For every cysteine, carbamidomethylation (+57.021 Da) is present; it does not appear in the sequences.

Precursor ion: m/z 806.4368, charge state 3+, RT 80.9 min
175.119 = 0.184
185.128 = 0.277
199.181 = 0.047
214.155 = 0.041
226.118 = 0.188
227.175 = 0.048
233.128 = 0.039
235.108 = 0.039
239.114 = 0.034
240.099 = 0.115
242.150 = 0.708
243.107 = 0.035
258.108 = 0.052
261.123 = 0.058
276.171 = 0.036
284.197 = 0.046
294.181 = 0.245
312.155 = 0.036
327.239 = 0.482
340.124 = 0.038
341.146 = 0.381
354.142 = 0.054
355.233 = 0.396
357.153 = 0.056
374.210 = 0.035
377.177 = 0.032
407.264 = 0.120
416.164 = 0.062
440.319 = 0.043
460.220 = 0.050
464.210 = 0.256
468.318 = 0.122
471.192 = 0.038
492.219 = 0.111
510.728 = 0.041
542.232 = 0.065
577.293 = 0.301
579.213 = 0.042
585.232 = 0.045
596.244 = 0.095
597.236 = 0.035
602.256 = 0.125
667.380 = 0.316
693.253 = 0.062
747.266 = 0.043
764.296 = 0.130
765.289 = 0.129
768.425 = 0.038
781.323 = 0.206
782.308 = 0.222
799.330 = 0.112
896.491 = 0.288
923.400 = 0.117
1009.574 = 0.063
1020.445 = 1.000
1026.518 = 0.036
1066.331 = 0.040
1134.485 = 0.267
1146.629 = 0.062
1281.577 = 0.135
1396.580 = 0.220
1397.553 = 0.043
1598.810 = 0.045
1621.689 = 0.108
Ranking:
#1 IAGIIITHAHEDHIGATPYLFK (prob. 0.99)
Formula: C113H173N29O30
Calculated mass: 2416.2903 Da
Bond coverage: 11 of 21
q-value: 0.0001
Order taken from the database: I1-A2, I6-D12, G15-A16, P18-Y19, F21-K22
Annotated peaks: y2 294.181 | y3 407.264 | y5 667.380 | y6 768.425 | y8 896.491 | y9 1009.574 | y10 1146.629 | b2 185.128 | b3 242.150 | b4 355.233 | b5 468.318 | y2-H2O 276.171 | a3 214.155 | a4 327.239 | a5 440.319 | internal GII 284.197 | internal PYL 374.210

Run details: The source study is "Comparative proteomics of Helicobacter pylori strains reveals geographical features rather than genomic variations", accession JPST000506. Sample conditions: organism: Helicobacter pylori. Enzymatic digestion was performed using trypsin.